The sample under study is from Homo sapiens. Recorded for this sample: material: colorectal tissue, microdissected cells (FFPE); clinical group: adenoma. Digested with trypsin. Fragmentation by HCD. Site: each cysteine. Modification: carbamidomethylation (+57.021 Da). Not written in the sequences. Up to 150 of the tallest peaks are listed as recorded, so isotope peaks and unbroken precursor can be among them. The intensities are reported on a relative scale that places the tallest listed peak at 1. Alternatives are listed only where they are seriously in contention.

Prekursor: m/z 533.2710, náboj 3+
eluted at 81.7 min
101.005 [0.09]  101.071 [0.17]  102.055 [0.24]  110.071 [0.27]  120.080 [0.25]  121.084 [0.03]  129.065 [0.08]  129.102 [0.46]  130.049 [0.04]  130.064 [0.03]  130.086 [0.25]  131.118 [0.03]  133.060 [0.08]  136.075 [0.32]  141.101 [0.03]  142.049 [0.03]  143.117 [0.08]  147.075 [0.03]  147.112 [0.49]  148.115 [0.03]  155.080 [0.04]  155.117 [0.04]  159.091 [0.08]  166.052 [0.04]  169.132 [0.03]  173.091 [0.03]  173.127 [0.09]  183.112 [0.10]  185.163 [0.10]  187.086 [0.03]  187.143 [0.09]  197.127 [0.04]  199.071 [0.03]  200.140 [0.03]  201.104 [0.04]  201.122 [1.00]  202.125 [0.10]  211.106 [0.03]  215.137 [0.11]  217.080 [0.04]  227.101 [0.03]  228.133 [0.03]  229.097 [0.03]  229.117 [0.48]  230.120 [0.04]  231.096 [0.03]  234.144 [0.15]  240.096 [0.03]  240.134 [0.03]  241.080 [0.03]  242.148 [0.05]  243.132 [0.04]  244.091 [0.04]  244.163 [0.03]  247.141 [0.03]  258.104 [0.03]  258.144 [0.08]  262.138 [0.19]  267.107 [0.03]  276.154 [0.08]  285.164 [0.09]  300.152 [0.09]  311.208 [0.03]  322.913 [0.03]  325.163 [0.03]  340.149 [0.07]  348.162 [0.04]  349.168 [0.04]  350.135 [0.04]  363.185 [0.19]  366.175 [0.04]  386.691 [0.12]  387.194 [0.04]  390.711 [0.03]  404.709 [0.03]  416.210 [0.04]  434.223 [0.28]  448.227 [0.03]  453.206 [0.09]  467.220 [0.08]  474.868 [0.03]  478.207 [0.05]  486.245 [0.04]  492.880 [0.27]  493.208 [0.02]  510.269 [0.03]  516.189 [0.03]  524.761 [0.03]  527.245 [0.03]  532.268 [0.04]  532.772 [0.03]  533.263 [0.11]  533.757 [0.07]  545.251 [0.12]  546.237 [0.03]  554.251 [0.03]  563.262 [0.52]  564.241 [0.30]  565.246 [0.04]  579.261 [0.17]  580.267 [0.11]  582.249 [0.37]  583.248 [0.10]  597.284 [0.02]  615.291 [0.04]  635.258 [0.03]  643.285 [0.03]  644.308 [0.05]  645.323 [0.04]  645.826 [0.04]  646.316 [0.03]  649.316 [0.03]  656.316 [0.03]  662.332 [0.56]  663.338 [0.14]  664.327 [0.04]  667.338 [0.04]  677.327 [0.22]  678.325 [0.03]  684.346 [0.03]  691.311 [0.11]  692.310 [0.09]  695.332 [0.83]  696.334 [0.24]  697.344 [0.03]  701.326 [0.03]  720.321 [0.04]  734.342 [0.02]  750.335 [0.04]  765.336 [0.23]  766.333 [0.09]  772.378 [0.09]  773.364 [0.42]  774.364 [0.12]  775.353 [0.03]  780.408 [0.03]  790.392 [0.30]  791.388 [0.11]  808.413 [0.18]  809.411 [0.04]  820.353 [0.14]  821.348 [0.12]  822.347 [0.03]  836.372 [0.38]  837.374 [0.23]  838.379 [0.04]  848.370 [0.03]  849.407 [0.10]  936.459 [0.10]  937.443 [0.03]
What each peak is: 101.071 immonium Q, 102.055 a1, 110.071 immonium H, 129.102 y1-H2O, 130.086 y1-NH3, 147.112 y1, 148.115 y1 13C, 173.091 y3-H2O++, 199.071 int SE-H2O, 200.140 int QV-CO, 201.122 a2, 202.125 a2 13C, 211.106 b2-H2O, 215.137 int EI-CO, 217.080 int SE, 228.133 int QV, 229.117 b2, 230.120 b2 13C, 242.148 int IQ, 243.132 int EI, 262.138 y2, 300.152 int VEA, 348.162 b3-H2O, 363.185 y3, 366.175 b3, 386.691 y7-H2O++, 387.194 y7-H2O++ 13C, 404.709 b7++, 416.210 y4-H2O, 434.223 y4, 453.206 b4, 467.220 int HSEI, 545.251 y5-H2O, 546.237 y5-NH3, 554.251 a5, 563.262 y5, 564.241 b5-H2O, 565.246 b5-H2O 13C, 582.249 b5, 583.248 b5 13C, 662.332 y6, 663.338 y6 13C, 667.338 a6, 677.327 b6-H2O, 678.325 b6-H2O 13C, 695.332 b6, 696.334 b6 13C, 697.344 b6 13C2, 772.378 y7-H2O, 773.364 y7-NH3, 774.364 y7-NH3 13C, 790.392 y7, 808.413 b7, 809.411 b7 13C
Leading candidate: EVHSEIIQVEATDK
P(correct): 99%
Chemical formula: C68H112N18O26 | Error: -5.2 ppm | Protein: Protocadherin Fat 1 (FAT1, Q14517) | Location: 836-849 | Precursor neutral mass: 1596.791 Da